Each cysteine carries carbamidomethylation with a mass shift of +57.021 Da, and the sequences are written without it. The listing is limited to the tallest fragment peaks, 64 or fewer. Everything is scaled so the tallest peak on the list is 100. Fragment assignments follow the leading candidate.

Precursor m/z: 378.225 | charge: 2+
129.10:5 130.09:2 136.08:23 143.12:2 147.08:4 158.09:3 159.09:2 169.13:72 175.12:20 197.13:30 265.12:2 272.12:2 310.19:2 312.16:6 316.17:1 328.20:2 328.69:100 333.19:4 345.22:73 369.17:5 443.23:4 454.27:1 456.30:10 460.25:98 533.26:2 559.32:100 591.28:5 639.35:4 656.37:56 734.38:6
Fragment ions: 175.12 (y1) | 345.22 (y3) | 460.25 (y4) | 559.32 (y5) | 656.37 (y6) | 328.69 (y6^2+) | 197.13 (b2) | 158.09 (y1-NH3) | 328.20 (y3-NH3) | 443.23 (y4-NH3) | 639.35 (y6-NH3) | 169.13 (a2) | 272.12 (int(VDG)) | 312.16 (int(PVD))
Sequence: VPVDGIR
Confidence: high
Modifications: none | Intensity explained: 88% | Cleavages seen: 5 of 6 | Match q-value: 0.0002 | From protein: DNA gyrase subunit A (gyrA, Q57D40) | Location: 863-869 | Protein's organism: Brucella abortus | Neutral mass: 754.435 Da

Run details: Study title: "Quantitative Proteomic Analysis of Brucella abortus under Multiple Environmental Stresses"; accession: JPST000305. The sample originates from Brucella abortus. Sample details: strain: 104-M; material: cells. Protein cleavage by trypsin. The mass spectrometer was Q Exactive.